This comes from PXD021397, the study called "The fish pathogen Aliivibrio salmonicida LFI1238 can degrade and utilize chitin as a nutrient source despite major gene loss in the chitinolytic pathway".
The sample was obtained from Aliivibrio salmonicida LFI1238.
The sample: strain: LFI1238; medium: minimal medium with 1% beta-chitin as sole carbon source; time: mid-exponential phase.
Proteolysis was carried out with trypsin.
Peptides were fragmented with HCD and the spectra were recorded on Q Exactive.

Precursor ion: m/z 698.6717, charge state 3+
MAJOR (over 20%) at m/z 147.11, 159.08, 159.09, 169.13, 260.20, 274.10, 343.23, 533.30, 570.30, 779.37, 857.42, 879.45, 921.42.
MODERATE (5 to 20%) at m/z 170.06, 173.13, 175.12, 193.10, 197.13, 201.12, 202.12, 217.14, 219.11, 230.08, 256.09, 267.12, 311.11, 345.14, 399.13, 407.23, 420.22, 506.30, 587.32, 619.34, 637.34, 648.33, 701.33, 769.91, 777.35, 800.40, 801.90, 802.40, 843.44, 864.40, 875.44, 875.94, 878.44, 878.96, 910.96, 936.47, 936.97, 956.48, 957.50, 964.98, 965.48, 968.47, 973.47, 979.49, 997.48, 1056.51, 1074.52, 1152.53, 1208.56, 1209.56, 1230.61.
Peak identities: 147.11 y1, 159.08 b2, 169.13 int(PV-CO), 173.13 int(VT-CO), 197.13 int(PV), 201.12 int(VT), 219.11 int(AF), 256.09 b3-H2O, 260.20 y2, 274.10 b3, 311.11 int(YM(+15.99)), 343.23 y3-CH4SO, 345.14 b4, 407.23 y3, 506.30 y4-CH4SO, 570.30 y4, 637.34 y5-CH4SO, 701.33 y5, 769.91 y13-CH4SO(2+), 777.35 b7, 800.40 y6-CH4SO, 801.90 y13(2+), 802.40 y13(2+) iso1, 843.44 y14-CH4SO(2+), 857.42 y7-CH4SO, 864.40 y6, 875.44 y14(2+), 875.94 y14(2+) iso1, 878.96 y15-CH4SO(2+), 879.45 y15-CH4SO(2+) iso1, 910.96 y15(2+), 921.42 y7, 936.47 y16-CH4SO(2+), 936.97 y16-CH4SO(2+) iso1, 956.48 y8-CH4SO, 968.47 y16(2+), 973.47 b9, 1056.51 b10-H2O, 1074.52 b10, 1230.61 b12
Match: TGDAFERPVTVGYMYM(+15.99)LK
Certainty: 99%
Mods: oxidation on M16; Monoisotopic mass: 2092.9962 Da; Mass error: -1.4 ppm; Explained intensity: 73%; Backbone bonds with an ion: 14 of 17; Source protein: DNA-directed RNA polymerase subunit beta (rpoB, B6ENR3); Location: 1216-1233